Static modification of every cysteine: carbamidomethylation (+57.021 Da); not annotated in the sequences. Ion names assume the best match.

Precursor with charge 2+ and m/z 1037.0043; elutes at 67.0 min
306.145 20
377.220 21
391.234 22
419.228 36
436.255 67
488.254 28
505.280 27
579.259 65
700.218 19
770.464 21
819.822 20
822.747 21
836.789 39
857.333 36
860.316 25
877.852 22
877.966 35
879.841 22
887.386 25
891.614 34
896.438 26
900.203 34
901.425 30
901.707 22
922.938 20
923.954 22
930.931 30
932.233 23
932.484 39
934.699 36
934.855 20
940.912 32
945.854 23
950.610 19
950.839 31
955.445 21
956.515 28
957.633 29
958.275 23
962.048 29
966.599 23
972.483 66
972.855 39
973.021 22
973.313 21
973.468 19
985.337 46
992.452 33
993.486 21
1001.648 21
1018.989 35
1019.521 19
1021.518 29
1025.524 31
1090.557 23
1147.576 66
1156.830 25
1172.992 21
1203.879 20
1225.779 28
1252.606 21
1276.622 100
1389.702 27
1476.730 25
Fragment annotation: 377.220 is y3, 505.280 is y4, 932.484 is y9, 1019.521 is y10, 1090.557 is y11, 1147.576 is y12, 1276.622 is y13, 1389.702 is y14, 1476.730 is y15, 923.954 is y18 2+, 972.483 is y19 2+, 488.254 is y4-NH3, 306.145 is b3-H2O, 419.228 is b4-H2O, 579.259 is b5-H2O
First choice: EPPLCSLEGASADAAVQMVK (prob. 0.99)
Theoretical neutral mass: 2071.9918 Da
Precursor mass error: +1.1 ppm
Matched intensity: 30%
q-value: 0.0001
Protein: Transmembrane protein (TGME49_226710, S8F0Z6)
Neutral mass: 2071.994 Da
Order taken from the database: P3-C5, A12-V16, M18-K20

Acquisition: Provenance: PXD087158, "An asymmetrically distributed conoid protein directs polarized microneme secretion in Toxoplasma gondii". Sample: Toxoplasma gondii ME49. Proximity-labelling proteomics in Toxoplasma gondii to map protein neighbourhoods of the inner conoid. CF5-TurboID samples were compared with cytosolic TurboID controls, and N- and C-terminal ICAT TurboID fusions were compared with matching controls, with two to three biological replicates each. Sample conditions: extract: streptavidin enrichment of biotinylated proteins, in-gel tryptic digest. The digest was prepared with trypsin.